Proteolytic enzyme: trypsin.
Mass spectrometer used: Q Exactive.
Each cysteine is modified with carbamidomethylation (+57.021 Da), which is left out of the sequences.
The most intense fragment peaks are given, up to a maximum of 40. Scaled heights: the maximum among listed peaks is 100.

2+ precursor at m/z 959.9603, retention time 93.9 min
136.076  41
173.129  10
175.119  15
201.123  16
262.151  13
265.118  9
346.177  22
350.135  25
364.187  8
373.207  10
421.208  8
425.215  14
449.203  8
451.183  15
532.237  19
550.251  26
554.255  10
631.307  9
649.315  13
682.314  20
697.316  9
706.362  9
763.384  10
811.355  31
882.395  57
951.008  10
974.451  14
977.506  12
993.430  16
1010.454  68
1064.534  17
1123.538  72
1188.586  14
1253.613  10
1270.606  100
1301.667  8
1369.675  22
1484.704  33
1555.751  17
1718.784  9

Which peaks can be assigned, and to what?
175.119 y1
262.151 y2
425.215 y3
554.255 y4
682.314 y5
811.355 y6
882.395 y7
1010.454 y8
1123.538 y9
1270.606 y10
1369.675 y11
1484.704 y12
1555.751 y13
201.123 b2
364.187 b3
550.251 b5
649.315 b6
993.430 y8-NH3
346.177 b3-H2O
532.237 b5-H2O
631.307 b6-H2O
173.129 a2
265.118 int(TY)
350.135 int(YAD)
449.203 int(YADV)
451.183 int(TYAD)
136.076 immonium Y

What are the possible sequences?
VTYADVFLQAEQEYSR (prob. 99%)

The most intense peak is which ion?
The ion at m/z 1270.606 is y10, corresponding to the last 10 residues (FLQAEQEYSR), charge 1+.

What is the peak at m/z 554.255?
m/z 554.255, ion y4, the last 4 residues (EYSR), charge 1+.

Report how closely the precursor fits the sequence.
The calculated value is m/z 959.9627, and the resulting error is -2.5 ppm.